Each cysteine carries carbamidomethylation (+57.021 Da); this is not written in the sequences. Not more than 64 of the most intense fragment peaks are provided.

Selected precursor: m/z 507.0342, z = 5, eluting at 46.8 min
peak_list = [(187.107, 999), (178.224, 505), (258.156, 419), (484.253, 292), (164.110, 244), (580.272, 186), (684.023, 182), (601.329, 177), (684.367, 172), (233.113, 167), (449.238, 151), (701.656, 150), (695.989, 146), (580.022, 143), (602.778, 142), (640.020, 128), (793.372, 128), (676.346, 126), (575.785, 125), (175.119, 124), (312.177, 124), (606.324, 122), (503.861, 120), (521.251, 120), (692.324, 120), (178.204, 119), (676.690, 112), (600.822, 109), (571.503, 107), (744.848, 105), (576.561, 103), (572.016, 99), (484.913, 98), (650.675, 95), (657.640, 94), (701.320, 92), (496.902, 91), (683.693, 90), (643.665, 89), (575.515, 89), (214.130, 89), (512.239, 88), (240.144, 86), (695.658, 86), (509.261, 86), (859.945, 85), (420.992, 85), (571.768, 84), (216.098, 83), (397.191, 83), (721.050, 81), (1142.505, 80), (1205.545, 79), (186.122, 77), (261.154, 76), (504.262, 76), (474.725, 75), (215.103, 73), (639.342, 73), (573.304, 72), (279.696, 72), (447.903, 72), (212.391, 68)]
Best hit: DVTNNQEK(gg)HFYTFTNEHHR, confident, 99%
Intensity explained: 32%; Organism: Homo sapiens
Fragment matches: 175.119 y_1+ | 312.177 y_2+ | 449.238 y_3+ | 692.324 y_5+ | 793.372 y_6+ | 397.191 y_6++ | 521.251 y_8++ | 602.778 y_9++ | 744.848 y_11++ | 496.902 y_11+++ | 701.320 y_15+++ | 215.103 b_2+ | 580.272 b_13+++ | 512.239 y_8-H2O++ | 187.107 a_2+ | 701.656 y_15+++ isotope

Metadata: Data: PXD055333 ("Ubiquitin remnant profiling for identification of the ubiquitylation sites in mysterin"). The sample analysed here came from Homo sapiens. The sample: strain: HEK293T; material: cells; extract: K-ε-GG ubiquitin remnant peptide enrichment. The proteins were cleaved with trypsin. Recorded with HCD fragmentation (instrument: Orbitrap Fusion Lumos).